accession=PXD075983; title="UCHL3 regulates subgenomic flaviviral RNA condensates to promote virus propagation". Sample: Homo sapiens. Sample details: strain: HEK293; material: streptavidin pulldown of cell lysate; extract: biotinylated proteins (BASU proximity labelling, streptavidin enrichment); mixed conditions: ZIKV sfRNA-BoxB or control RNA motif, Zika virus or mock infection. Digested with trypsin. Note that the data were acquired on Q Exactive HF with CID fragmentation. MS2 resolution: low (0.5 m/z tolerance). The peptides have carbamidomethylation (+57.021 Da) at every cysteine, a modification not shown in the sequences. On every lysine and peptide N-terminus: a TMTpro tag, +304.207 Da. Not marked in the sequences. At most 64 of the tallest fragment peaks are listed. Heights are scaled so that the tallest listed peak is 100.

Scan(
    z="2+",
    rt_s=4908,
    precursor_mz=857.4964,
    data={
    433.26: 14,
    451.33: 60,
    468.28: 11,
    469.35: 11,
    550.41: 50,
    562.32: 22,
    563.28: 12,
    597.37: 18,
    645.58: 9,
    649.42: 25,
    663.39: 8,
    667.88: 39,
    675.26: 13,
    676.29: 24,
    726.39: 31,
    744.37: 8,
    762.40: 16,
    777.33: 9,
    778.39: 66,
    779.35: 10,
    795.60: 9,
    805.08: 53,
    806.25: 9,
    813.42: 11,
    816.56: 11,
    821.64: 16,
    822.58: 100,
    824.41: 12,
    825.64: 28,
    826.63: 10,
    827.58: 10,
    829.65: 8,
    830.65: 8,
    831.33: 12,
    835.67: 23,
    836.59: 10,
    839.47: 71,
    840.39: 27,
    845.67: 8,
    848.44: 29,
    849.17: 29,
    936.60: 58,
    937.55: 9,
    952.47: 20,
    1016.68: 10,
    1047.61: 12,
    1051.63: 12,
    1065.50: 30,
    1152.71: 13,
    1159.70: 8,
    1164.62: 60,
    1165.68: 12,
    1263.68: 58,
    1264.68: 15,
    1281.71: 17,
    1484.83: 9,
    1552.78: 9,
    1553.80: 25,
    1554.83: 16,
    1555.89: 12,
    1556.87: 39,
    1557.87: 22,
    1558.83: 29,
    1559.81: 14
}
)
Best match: QETDSSLVVK (0.99)
Precursor mass error: -1.3 ppm; Explained intensity: 39%; Backbone bonds with an ion: 8 of 9; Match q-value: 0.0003; Source protein: Box C/D snoRNA protein 1 (ZNHIT6, Q9NWK9); Location: 119-128; Taxon: Homo sapiens
Fragment ions: [(433.26, "b1+"), (451.33, "y1+"), (550.41, "y2+"), (562.32, "b2+"), (649.42, "y3+"), (663.39, "b3+"), (762.40, "y4+"), (778.39, "b4+"), (779.35, "b4+ isotope"), (936.60, "y6+"), (937.55, "y6+ isotope"), (952.47, "b6+"), (1047.61, "b7-H2O+"), (1051.63, "y7+"), (1065.50, "b7+"), (1152.71, "y8+"), (1164.62, "b8+"), (1165.68, "b8+ isotope"), (1263.68, "b9+"), (1281.71, "y9+")]